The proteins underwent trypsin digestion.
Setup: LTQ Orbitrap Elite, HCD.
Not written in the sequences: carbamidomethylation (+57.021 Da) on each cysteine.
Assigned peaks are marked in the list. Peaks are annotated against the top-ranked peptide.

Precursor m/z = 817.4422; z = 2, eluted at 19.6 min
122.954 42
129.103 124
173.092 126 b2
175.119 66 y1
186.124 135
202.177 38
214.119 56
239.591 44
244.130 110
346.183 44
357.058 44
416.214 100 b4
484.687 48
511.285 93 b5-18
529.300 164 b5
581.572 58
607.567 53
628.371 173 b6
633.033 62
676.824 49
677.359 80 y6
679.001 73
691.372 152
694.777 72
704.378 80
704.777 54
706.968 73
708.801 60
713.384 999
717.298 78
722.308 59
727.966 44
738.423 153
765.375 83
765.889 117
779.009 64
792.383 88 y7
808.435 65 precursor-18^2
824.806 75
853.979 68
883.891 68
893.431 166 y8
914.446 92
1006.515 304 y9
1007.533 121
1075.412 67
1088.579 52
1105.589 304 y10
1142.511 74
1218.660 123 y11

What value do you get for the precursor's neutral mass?
1632.870 Da, calculated as (m/z − 1.00728) × 2.

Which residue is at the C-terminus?
R, that is, arginine.

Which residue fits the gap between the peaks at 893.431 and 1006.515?
A residue mass of 113.084, that of leucine or isoleucine (L/I), matches the observed gap of 113.084.

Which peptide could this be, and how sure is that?
TADKLVLTDSTGEKR
P(correct): 0.99

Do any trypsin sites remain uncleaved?
Yes: after K4 and K14 (2 in all).